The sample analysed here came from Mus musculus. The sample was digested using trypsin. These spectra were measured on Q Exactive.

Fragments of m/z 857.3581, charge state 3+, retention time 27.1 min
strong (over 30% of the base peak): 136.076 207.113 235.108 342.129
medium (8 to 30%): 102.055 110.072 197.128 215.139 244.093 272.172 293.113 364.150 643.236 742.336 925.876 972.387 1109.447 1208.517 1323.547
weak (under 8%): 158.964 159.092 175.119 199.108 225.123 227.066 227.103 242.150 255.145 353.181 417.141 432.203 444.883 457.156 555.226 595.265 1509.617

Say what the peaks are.
y1 +R	175.119
y2 +P	272.172
y3 +C(+57.02)	432.203
y4 +Y	595.265
y5 +F	742.336
y7 +DD	972.387
y8 +H	1109.447
y8++	555.226
y9 +V	1208.517
y10 +D	1323.547
y11 +W	1509.617
y14++ +PED	925.876
b2 +AY	235.108
b3 +E	364.150
y2-NH3	255.145
a2	207.113
internal-PE-CO	199.108
internal-PE	227.103
internal-IQ	242.150
internal-QD	244.093
internal-YE	293.113
internal-DPE	342.129
internal-DWD	417.141
internal-DPED	457.156
internal-PEDWD	643.236
immonium E	102.055
immonium H	110.072
immonium Y	136.076
immonium W	159.092

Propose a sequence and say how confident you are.
AYEIQDPEDWDVHDDFYC(+57.02)PR 99%

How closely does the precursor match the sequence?
That is an error of +1.3 ppm, since the calculated m/z is 857.3570.

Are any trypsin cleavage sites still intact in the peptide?
None present.